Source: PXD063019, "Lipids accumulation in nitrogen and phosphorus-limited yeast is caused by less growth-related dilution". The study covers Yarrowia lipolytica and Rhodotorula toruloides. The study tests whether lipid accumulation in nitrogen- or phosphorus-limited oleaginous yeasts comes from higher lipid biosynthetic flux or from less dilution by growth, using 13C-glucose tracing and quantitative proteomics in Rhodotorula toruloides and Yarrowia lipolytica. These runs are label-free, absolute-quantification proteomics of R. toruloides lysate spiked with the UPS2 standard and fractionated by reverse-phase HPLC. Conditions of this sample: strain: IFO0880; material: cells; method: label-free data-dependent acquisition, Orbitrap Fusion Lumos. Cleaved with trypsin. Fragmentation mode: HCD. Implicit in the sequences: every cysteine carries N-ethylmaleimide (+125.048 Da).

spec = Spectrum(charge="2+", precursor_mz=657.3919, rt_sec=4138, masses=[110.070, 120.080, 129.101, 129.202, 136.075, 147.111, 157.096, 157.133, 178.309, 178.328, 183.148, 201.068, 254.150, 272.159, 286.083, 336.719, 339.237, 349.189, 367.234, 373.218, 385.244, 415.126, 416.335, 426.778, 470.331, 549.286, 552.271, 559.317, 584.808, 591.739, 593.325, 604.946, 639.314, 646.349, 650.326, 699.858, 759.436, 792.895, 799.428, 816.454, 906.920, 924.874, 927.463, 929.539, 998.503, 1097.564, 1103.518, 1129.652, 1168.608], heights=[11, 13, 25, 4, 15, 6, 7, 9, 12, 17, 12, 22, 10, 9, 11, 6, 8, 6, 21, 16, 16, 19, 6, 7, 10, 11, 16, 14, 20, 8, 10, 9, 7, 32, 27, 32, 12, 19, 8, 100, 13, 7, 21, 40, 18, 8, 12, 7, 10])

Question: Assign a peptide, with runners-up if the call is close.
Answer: LASLIGLSSVPTR (0.99)

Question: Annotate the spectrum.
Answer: a2 at 157.13, b3-H2O at 254.15, b3 at 272.16, b4-H2O at 367.23, y3 at 373.22, b4 at 385.24, y5 at 559.32, y6 at 646.35, y7 at 759.44, y8-NH3 at 799.43, y8 at 816.45, y9 at 929.54, y11 at 1129.65

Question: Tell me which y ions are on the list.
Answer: y3, y5, y6, y7, y8, y9 and y11.